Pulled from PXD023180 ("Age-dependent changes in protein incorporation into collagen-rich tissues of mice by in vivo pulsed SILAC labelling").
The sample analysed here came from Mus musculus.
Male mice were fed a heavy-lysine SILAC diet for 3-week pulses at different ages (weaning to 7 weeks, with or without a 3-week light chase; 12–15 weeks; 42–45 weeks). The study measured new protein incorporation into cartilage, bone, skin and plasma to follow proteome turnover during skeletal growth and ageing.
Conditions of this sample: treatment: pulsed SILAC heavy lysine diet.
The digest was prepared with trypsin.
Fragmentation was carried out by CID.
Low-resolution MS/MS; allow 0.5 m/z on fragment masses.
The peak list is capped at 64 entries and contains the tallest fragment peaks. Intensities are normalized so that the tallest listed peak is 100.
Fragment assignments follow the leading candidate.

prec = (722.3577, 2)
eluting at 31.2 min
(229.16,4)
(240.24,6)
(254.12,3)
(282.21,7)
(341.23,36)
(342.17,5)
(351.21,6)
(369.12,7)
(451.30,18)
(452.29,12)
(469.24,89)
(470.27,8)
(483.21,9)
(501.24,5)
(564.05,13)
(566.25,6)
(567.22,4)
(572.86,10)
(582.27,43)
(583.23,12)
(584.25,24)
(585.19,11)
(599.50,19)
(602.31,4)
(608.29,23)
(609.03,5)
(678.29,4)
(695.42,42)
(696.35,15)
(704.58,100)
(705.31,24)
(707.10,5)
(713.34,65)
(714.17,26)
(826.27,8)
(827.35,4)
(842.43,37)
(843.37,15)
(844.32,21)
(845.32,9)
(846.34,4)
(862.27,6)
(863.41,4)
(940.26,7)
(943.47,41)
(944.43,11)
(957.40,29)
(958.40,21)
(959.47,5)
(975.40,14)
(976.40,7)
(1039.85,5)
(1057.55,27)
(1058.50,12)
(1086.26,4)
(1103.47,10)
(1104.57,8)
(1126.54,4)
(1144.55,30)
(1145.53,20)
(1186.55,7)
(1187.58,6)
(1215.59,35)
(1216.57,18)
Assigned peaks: y2 +SK[Label:13C(6)] at 240.24, y3 +T at 341.23, y4 +Q at 469.24, y5 +I at 582.27, y7 +EM at 842.43, y8 +T at 943.47, y9 +N at 1057.55, y10 +S at 1144.55, y10^2 at 572.86, y11 +A at 1215.59, y11^2 at 608.29, b2 +EV at 229.16, b5 +ASN at 501.24, b6 +T at 602.31, b8 +EM at 862.27, b9 +I at 975.40, b10 +Q at 1103.47, y4-H2O at 451.30, y10-H2O at 1126.54, y11-H2O^2 at 599.50, b3-H2O at 282.21, b4-H2O at 369.12, b5-H2O at 483.21, b6-H2O at 584.25, b8-H2O at 844.32, b9-H2O at 957.40, b11-H2O at 1186.55, y4+i at 470.27, y5+i at 583.23, b6-H2O+i at 585.19, y7+i at 843.37, b8+i at 863.41, y8+i at 944.43, b9+i at 976.40, y9+i at 1058.50, b10+i at 1104.57, y10+i at 1145.53, y11+i at 1216.57
Candidates, best first:
- EVASNTEMIQTSK[Label:13C(6)] (99%)
Formula: C52[13C]6H100N16O24S | Calculated mass: 1442.7018 Da | Error: -0.7 ppm | Backbone bonds with an ion: 9 of 12 | Protein's organism: Mus musculus